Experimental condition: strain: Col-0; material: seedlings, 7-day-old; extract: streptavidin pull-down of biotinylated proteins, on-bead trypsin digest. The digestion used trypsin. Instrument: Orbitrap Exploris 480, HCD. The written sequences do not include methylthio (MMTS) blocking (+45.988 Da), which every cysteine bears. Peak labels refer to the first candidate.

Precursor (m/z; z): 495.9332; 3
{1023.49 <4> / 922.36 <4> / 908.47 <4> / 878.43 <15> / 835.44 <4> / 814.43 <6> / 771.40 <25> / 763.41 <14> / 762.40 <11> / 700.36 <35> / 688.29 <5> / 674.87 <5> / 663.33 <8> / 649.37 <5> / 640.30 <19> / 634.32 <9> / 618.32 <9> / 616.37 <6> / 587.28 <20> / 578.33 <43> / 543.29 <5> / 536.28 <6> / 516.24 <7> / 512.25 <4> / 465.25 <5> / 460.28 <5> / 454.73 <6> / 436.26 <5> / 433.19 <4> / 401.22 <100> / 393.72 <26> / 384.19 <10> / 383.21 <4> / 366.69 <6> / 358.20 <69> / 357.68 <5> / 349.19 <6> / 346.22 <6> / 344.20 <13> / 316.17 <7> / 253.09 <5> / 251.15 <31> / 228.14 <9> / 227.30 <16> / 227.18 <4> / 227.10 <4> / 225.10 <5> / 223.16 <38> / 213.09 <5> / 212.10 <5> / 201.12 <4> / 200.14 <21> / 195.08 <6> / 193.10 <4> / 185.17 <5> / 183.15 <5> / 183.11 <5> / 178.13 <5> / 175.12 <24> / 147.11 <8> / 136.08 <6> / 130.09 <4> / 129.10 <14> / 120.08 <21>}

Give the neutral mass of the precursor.
Take the m/z, subtract 1.00728, multiply what remains by 3, and you get 1484.778 Da.

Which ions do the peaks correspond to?
175.12: y(1) +R; 401.22: y(3) +PE; 516.24: y(4) +D; 587.28: y(5) +A; 700.36: y(6) +L; 771.40: y(7) +A; 908.47: y(8) +H; 454.73: y(8)²⁺; 1023.49: y(9) +D; 512.25: y(9)²⁺; 618.32: y(11)²⁺ +LV; 674.87: y(12)²⁺ +I; 251.15: b(2) +HI; 578.33: b(5) +LVD; 358.20: b(6)²⁺ +H; 393.72: b(7)²⁺ +A; 543.29: b(10)²⁺ +LAD; 383.21: y(3)-H2O; 384.19: y(3)-NH3; 346.22: b(3)-H2O; 349.19: b(6)-H2O²⁺; 223.16: a(2); 213.09: DP internal; 225.10: DH-CO internal; 227.10: PE internal; 227.18: IL internal; 253.09: DH internal; 465.25: LVDH internal

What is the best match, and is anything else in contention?
1. HILVDHALADPER: secure, 99%

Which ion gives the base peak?
Assignment for m/z 401.22: y(3), i.e. the last 3 residues (PER), charge 1+.

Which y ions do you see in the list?
y1, y3, y4, y5, y6, y7, y8, y9, y11 and y12.